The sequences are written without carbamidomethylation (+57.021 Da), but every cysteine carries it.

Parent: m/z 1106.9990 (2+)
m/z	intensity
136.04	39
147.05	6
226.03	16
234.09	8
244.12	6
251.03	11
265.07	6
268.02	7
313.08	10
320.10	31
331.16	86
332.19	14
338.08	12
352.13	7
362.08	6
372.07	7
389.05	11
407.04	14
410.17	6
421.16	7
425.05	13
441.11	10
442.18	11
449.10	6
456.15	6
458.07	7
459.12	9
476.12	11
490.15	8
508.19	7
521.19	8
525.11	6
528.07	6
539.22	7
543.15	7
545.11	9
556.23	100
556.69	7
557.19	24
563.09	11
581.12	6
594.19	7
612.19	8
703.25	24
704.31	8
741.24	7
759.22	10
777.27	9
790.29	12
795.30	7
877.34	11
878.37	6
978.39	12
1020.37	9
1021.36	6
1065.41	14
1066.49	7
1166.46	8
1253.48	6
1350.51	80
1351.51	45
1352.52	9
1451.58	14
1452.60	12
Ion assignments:
136.04 imm(Y)
234.09 y2
313.08 y3-H2O
320.10 b3-H2O
331.16 y3
338.08 b3
407.04 b4-H2O
425.05 b4
441.11 y4-H2O
442.18 y4-NH3
459.12 y4
539.22 y5-NH3
556.23 y5
581.12 b6-H2O
703.25 y6
704.31 y6 iso1
790.29 y7
877.34 y8
878.37 y8 iso1
978.39 y9
1020.37 y19++
1065.41 y10
1066.49 y10 iso1
1166.46 y11
1253.48 y12
1350.51 y13
1351.51 y13 iso1
1451.58 y14
1452.60 y14 iso1
Candidates:
1) SSYSSSYTPSTSTSSFPQPSK	high
Molecular formula: C95H141N23O38
Calculated monoisotopic mass: 2211.9808 Da
Precursor mass error: +1.2 ppm
Explained intensity: 68%
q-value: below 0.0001
Taxon: Trichodesmium erythraeum
Measured neutral mass: 2211.983 Da
Stretches of unproven order: S5-Y7, S20-K21

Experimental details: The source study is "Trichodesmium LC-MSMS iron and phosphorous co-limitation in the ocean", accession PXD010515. The sample was taken from Trichodesmium erythraeum IMS101. Sample conditions: strain: IMS101. The digestion used trypsin. Data acquired on Orbitrap Fusion. Fragment m/z values are accurate only to about 0.5.